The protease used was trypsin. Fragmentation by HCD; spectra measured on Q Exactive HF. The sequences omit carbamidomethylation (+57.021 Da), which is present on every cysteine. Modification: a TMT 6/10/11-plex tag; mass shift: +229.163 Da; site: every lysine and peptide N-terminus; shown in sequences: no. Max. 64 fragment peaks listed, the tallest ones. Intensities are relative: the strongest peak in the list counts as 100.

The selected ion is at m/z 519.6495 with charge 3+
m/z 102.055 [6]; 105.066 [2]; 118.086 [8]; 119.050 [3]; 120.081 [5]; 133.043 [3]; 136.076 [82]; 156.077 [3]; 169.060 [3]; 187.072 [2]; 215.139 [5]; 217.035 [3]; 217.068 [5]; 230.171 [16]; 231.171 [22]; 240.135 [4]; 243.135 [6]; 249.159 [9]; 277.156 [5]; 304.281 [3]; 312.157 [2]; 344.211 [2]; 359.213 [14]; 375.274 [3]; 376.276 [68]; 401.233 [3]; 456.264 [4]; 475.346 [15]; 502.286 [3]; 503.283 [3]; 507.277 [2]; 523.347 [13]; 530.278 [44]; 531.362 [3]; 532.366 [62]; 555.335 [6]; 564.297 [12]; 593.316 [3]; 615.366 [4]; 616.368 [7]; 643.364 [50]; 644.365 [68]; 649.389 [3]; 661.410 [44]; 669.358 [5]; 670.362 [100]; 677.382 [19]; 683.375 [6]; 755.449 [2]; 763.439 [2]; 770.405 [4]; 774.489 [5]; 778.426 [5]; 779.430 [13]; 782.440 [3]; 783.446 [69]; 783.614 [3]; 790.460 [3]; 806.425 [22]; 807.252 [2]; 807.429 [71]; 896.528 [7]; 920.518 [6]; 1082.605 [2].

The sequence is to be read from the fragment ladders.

The uncharged mass of the precursor at m/z 519.6495 (3+) is 1555.927 Da.

The y-ion series, read from the C-terminus, with a start of 19.018 (water plus a proton):
y1 376.276: +357.258 = K(+229.16)
y2 475.346: +99.070 = V
y3 532.366: +57.020 = G
y4 661.410: +129.044 = E
y5 774.489: +113.079 = L/I
From: last y ion; to: whole peptide (MH+); difference: 782.44 = a gap, not read here

Here is the b series, read from the N-terminus and starting from a proton (1.007):
b1 359.213: +358.206 = E with the terminal +229.16
b2 456.264: +97.051 = P
b3 555.335: +99.071 = V
b4 670.362: +115.027 = D
b5 783.446: +113.084 = L/I
b6 896.528: +113.082 = L/I

Assigned peptide EPVDIIEGVK, theoretical mass 1555.923 Da. These steps cannot tell L from I.

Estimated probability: 0.99
Ions assigned:
102.055 → imm. E
169.060 → internal EG-H2O
187.072 → internal EG
215.139 → internal IE-CO
230.171 → cleaved tag
243.135 → internal IE
312.157 → internal PVD
359.213 → b(1)
376.276 → y(1)
456.264 → b(2)
475.346 → y(2)
532.366 → y(3)
555.335 → b(3)
661.410 → y(4)
670.362 → b(4)
755.449 → a(5)
774.489 → y(5)
783.446 → b(5)
896.528 → b(6)
Likely interfering peptide: NYGLLSCFK [z=3] - b(2) 507.277, y(2) 523.347, b(3) 564.297, b(4) 677.382, y(3) 683.375, y(4) 770.405